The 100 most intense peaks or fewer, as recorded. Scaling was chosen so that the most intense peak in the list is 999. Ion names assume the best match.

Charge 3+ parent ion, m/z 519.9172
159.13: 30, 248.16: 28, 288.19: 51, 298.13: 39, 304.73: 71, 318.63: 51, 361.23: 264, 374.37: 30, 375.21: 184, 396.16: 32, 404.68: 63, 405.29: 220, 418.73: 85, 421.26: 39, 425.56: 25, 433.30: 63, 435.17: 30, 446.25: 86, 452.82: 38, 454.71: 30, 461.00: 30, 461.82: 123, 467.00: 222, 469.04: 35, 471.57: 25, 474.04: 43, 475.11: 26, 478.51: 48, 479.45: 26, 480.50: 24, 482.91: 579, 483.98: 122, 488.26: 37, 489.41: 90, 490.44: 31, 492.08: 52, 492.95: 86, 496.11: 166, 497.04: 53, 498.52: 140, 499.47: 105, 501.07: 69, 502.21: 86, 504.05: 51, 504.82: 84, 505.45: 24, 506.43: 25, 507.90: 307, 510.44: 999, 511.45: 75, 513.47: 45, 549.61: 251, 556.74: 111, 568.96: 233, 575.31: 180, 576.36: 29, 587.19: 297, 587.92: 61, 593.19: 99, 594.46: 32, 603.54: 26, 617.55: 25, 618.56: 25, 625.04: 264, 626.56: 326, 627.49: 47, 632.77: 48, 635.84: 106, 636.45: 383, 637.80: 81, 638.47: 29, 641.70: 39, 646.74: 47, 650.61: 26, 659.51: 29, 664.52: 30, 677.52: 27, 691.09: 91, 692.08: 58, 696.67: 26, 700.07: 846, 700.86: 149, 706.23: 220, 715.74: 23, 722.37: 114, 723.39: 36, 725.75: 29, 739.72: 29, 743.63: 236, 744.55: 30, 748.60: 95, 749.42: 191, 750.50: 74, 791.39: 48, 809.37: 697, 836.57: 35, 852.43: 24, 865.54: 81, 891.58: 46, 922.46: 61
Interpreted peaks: 248.16 = b3-H2O+; 375.21 = b7++; 405.29 = y7++; 418.73 = b8++; 446.25 = y4+; 461.82 = y8++; 556.74 = b10++; 575.31 = y5+; 576.36 = y5+ M+1; 636.45 = b6+; 637.80 = y11-H2O++; 706.23 = b13++ or y12-H2O++; 722.37 = y6+; 723.39 = y6+ M+1; 749.42 = b7+; 750.50 = b7+ M+1; 809.37 = y7+; 922.46 = y8+
Ranked matches:
1) GAHPC[+57.0215]IISM[+15.9949]EGLEK	99%
Molecular formula: C65H108N18O22S2
Precursor error: -1.9 ppm
Intensity explained: 25%
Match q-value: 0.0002
From protein: Glutamine--fructose-6-phosphate aminotransferase [isomerizing] (glmS, P64227)
Location: 537-550
Taxon: Staphylococcus aureus
Observed mass: 1556.730 Da
Order taken from the database: G1-I6, G11-K14

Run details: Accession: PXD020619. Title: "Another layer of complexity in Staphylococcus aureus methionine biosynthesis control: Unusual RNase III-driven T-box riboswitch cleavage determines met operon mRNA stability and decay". Organism(s): Staphylococcus aureus subsp. aureus str. Newman. The sample: strain: Newman; material: cells; medium: chemically defined medium without methionine; treatment: methionine addition after methionine deprivation; dose: 10 mM methionine; time: 60 min after methionine addition; method: Orbitrap Elite, label-free. Digestion was done with trypsin. Fragment ions were generated by CID. Fragment m/z values are accurate only to about 0.5.